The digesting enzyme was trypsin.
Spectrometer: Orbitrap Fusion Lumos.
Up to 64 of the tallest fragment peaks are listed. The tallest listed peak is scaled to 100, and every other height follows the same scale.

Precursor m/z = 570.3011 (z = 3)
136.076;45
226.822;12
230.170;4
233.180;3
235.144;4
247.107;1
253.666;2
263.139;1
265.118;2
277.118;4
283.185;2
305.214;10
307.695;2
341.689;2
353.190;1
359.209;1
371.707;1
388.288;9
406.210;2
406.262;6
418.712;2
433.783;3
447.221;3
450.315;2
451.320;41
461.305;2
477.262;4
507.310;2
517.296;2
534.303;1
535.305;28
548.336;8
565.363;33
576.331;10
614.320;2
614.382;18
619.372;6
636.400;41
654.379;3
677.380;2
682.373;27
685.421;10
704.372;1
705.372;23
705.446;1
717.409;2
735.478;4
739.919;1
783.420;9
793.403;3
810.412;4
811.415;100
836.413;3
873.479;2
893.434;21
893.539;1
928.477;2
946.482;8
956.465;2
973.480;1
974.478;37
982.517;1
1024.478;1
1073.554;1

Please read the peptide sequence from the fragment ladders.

A precursor at m/z 570.3011 with charge 3+ means a neutral mass of 1707.881 Da.

Series: y; read from: C-terminus; start: water plus a proton (19.018):
y1 451.320: +432.302 = K(+304.21)
y2 614.382: +163.062 = Y
y3 685.421: +71.039 = A
y5 873.479: +188.058 = a gap that fits G + M (order open)
MH+ - last y ion: 835.41 = an open gap

The b ions, taken from the N-terminus, build up from a proton (1.007):
b2 477.262: +476.255 = a gap that fits D + G, after taking off the terminal +304.21 (order open)
b3 576.331: +99.069 = V
b4 705.372: +129.041 = E
b5 836.413: +131.041 = M
b6 893.434: +57.021 = G
b7 1024.478: +131.044 = M
From the end of the b ladder to the whole peptide (MH+, less water): 666.40 = an open gap

What the steps support is [gap 476.255]VEMGMAYK(+304.21); they leave the rest open.

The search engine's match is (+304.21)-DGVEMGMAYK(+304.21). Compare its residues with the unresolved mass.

476.255 = (+304.21)-DG (calculated 476.256)
Peptide mass: 1707.882 Da (calculated).

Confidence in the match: 99%
Ion assignments:
136.076,immonium Y
305.214,tag ion
307.695,y2^2+
451.320,y1
477.262,b2
548.336,a3
576.331,b3
614.382,y2
677.380,a4
685.421,y3
705.372,b4
836.413,b5
873.479,y5
893.434,b6
1024.478,b7
Probably mixed in: (+304.21)-TEFEYVANK(+304.21) (3+, m/z 570.32): b2 535.305, y2 565.363, y3 636.400, b3 682.373, b4 811.415, b5 974.478, b6 1073.554